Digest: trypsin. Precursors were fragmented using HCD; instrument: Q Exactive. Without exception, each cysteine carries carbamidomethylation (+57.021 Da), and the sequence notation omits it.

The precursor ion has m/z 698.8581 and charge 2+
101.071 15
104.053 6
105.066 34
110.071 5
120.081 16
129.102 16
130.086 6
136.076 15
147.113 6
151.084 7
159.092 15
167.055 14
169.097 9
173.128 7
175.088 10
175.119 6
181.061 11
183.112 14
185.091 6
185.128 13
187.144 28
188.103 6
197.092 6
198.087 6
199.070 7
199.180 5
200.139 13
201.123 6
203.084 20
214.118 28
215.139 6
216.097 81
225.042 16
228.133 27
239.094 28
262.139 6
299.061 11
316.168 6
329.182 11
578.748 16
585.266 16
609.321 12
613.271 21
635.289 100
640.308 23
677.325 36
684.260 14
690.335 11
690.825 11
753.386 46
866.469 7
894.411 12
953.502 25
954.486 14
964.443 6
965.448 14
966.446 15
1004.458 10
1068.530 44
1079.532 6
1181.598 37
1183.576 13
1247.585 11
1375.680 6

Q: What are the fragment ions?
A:
* 101.071 = imm. Q
* 136.076 = imm. Y
* 175.119 = y1
* 188.103 = a2
* 198.087 = b2-H2O
* 199.070 = b2-NH3
* 216.097 = b2
* 329.182 = b3
* 640.308 = y5
* 690.335 = parent-NH3++
* 753.386 = y6
* 866.469 = y7
* 953.502 = y8
* 1068.530 = y9

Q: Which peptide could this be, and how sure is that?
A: SQLDSILSNYTR
Est. probability: 99%

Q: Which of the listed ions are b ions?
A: b2 and b3.

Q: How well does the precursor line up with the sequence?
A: The error is +1.6 ppm, given a calculated m/z of 698.8570.

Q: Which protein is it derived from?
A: BEN domain-containing protein 7 (BEND7, Q8N7W2), residues 295 to 306.

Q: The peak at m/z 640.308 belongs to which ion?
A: m/z 640.308, ion y5, the last 5 residues (SNYTR), charge 1+.